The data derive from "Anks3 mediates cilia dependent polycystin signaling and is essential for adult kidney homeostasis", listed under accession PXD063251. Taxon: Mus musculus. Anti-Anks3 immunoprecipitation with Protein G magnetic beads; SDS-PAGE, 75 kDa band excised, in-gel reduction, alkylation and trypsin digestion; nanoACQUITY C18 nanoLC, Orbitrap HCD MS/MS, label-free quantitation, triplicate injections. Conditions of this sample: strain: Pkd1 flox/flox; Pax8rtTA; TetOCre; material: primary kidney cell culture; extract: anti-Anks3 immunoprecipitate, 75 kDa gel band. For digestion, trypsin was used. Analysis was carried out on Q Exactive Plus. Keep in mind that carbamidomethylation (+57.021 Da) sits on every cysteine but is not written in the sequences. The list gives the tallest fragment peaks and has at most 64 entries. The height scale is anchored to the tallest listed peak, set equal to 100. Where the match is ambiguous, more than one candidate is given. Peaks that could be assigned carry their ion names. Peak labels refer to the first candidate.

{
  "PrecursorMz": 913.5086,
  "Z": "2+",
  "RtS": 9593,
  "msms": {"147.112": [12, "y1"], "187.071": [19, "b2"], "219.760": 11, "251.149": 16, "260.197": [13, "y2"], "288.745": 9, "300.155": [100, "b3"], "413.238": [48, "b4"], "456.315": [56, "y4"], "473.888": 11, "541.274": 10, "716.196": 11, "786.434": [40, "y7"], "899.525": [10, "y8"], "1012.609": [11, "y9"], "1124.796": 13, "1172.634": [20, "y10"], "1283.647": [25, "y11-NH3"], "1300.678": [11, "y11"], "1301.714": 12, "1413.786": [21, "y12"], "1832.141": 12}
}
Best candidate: GEILLQCLLDNTPVLK
Match confidence: high
Next best: n/a
Modified residues: only the fixed ones; Chemical formula: C81H140N20O25S; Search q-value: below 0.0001; Taxon: Mus musculus; Neutral mass: 1825.003 Da; Order not shown by the fragments: G1-E2, D10-T12, P13-V14